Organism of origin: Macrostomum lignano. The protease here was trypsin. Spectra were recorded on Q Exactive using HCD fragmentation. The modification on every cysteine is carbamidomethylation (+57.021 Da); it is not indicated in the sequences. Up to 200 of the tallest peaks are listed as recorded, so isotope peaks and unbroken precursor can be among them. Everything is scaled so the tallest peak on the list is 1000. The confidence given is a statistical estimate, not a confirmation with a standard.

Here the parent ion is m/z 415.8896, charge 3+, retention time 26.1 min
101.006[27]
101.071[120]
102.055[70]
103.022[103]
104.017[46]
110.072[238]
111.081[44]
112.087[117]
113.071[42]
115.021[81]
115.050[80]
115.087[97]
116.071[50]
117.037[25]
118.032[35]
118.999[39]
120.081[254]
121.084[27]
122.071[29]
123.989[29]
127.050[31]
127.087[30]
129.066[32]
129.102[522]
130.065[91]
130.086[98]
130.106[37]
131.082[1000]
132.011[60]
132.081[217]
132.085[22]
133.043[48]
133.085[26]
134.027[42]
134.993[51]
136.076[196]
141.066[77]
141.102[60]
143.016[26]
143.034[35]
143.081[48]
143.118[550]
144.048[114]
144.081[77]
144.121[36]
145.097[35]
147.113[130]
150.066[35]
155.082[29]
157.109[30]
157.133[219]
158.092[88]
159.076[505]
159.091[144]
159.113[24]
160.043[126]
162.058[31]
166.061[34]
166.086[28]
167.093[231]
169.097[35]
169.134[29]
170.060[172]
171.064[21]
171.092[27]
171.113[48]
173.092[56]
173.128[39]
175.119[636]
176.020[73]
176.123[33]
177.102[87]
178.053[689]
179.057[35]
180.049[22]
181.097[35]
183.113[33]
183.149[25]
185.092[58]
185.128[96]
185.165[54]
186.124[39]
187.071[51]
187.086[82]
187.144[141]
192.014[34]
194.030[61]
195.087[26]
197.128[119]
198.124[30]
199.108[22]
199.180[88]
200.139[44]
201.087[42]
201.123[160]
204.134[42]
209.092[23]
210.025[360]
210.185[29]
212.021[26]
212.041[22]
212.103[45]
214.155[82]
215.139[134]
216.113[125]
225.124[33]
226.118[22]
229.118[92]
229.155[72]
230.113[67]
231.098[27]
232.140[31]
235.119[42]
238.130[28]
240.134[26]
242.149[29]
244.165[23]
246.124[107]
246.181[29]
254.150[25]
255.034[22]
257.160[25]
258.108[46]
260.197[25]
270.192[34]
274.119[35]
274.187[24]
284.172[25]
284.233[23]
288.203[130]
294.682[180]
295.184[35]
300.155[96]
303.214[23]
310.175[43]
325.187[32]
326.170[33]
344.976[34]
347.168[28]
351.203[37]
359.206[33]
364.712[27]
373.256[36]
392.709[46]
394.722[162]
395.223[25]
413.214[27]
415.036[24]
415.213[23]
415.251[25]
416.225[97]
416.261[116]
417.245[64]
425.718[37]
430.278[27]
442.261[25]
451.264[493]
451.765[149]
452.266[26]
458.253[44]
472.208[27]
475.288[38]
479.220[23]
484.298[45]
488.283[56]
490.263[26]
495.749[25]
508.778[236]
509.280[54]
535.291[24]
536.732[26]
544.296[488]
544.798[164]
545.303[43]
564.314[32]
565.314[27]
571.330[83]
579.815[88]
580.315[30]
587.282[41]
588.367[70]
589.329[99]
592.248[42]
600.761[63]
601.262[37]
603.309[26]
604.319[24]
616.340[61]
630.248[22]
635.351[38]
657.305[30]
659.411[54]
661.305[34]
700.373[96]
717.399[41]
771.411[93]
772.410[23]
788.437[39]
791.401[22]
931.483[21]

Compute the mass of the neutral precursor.
1244.647 Da, obtained as 3 × (m/z − 1.00728).

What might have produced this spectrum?
  SAADLAESGLRR	0.99

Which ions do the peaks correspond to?
175.119: y1, 294.682: y5^2, 717.399: y6, 359.206: y6^2, 788.437: y7, 394.722: y7^2, 451.264: y8^2, 508.778: y9^2, 544.296: y10^2, 579.815: y11^2, 159.076: b2, 230.113: b3, 157.109: y1-18, 158.092: y1-17, 484.298: y4-17, 571.330: y5-17, 700.373: y6-17, 771.411: y7-17, 442.261: y8-18^2, 535.291: y10-18^2, 141.066: b2-18, 212.103: b3-18, 131.082: a2, 258.108: AAD internal, 300.155: ADL internal, 102.055: imm. E, 112.087: imm. R-17, 132.085: a2 13C, 176.123: y1 13C, 295.184: y5^2 13C, 395.223: y7^2 13C, 451.765: y8^2 13C, 452.266: y8^2 13C2, 509.280: y9^2 13C, 544.798: y10^2 13C, 545.303: y10^2 13C2, 580.315: y11^2 13C, 772.410: y7-17 13C

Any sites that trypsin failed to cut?
Yes; the enzyme missed 1, after R11.

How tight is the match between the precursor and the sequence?
The calculated m/z is 415.8897, so the error is -0.3 ppm.

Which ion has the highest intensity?
m/z 131.082 corresponds to a2, i.e. the first 2 residues (SA), charge 1+, minus CO.

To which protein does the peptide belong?
Perilipin (A0A1I8IAZ3), residues 152 to 163; the same sequence is also encoded elsewhere (other genes: 2).